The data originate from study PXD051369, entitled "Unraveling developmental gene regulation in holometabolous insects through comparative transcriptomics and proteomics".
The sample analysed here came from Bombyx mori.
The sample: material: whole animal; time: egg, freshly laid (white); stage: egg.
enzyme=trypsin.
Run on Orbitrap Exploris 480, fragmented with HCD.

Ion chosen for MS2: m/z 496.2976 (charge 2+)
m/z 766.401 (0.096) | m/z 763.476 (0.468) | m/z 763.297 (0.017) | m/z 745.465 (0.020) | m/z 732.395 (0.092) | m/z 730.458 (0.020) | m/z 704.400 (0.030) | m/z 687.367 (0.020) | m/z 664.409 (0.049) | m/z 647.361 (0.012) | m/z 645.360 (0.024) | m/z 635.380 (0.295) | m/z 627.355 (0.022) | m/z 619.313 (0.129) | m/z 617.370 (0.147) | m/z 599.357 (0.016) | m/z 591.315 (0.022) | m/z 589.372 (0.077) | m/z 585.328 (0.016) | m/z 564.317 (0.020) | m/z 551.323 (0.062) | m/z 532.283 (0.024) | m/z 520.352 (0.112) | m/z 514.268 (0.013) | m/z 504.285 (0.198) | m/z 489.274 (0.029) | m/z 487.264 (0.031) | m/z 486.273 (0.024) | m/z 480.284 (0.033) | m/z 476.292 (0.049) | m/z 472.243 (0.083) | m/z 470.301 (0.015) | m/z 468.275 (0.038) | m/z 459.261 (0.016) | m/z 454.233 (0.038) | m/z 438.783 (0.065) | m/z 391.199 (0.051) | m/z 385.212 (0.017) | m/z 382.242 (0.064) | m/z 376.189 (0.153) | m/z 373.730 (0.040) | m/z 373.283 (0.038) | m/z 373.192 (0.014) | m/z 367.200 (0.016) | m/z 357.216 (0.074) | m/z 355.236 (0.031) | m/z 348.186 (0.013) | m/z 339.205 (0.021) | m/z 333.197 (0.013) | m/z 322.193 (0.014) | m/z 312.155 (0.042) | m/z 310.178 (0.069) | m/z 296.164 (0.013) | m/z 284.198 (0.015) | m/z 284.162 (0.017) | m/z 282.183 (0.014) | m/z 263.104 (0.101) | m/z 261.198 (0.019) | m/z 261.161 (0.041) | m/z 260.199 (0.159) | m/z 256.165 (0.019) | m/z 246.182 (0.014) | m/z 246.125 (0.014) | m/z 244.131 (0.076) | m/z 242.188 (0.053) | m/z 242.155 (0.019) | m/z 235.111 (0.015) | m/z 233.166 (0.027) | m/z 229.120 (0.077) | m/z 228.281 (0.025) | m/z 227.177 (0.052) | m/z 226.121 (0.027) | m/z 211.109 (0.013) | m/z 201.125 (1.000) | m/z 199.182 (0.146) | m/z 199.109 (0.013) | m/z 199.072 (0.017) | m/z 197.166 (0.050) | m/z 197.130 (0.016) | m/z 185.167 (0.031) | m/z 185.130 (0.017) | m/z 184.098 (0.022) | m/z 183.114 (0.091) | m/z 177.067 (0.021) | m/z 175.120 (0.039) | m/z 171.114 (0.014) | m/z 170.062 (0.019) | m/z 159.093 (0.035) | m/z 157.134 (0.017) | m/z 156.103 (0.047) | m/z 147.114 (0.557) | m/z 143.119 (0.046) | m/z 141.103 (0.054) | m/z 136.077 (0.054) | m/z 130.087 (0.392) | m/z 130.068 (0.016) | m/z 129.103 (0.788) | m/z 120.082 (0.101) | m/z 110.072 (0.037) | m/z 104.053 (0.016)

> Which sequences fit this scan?
DIKDFLIK, probability 99%

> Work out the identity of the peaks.
F immonium 120.082, y1-H2O 129.103, y1-NH3 130.087, y1 147.114, internal-LI-CO 199.182, a2 201.125, b2-H2O 211.109, internal-LI 227.177, b2 229.120, internal-FL-CO 233.166, internal-DF-CO 235.111, y2-H2O 242.188, internal-KD 244.131, y2 260.199, internal-FL 261.161, internal-DF 263.104, b3-H2O 339.205, b3 357.216, y3 373.283, y6-NH3²⁺ 373.730, internal-DFL 376.189, y6²⁺ 382.242, internal-KDF 391.199, y7²⁺ 438.783, b4-H2O 454.233, b4 472.243, internal-DFLI 489.274, internal-IKDF 504.285, y4 520.352, a5 591.315, y5-H2O 617.370, b5 619.313, y5 635.380, a6 704.400, b6 732.395, y6-H2O 745.465, y6 763.476

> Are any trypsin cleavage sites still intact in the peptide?
Cleavage did not occur after K3; the total is 1.

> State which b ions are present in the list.
b2, b3, b4, b5 and b6.

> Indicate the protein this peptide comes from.
Large ribosomal subunit protein eL38 (RpL38, Q5UAP8), residues 7 to 14.

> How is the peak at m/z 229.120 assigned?
The peak at m/z 229.120 belongs to b2, i.e. the first 2 residues (DI), charge 1+.